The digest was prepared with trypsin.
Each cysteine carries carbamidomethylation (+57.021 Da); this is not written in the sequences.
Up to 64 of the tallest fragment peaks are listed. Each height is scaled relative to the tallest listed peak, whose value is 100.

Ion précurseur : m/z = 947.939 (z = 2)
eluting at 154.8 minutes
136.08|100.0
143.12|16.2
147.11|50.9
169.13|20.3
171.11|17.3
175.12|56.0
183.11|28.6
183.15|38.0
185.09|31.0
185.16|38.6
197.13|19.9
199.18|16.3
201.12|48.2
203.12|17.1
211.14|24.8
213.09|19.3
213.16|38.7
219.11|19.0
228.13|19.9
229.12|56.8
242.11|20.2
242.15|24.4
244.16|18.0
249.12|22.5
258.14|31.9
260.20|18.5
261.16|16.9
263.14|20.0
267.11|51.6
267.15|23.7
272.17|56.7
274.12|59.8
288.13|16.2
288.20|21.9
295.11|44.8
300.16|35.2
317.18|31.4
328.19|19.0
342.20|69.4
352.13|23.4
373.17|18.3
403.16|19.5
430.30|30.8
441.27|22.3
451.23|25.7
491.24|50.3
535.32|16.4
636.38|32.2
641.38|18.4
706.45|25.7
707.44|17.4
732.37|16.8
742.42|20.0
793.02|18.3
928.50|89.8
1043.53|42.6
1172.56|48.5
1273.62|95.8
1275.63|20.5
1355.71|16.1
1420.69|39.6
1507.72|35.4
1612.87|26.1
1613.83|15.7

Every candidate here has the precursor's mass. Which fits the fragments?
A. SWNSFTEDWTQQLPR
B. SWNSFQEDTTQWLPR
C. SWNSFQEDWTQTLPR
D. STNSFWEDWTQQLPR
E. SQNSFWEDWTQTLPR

Answer: A, SWNSFTEDWTQQLPR. The number of matched b and y ions is 11 for A, 6 for B, 6 for C, 7 for D and 2 for E.

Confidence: 0.99
What each peak is:
175.12 y1
272.17 y2
274.12 b2
641.38 y5
742.42 y6
928.50 y7
1043.53 y8
1172.56 y9
1273.62 y10
1420.69 y11
1507.72 y12
Probable co-eluting peptide: LDIVVNNAYSAVTFIQK [z=2] - y1 147.11, b2 229.12, b3 342.20, b4 441.27, y4 535.32, y5 636.38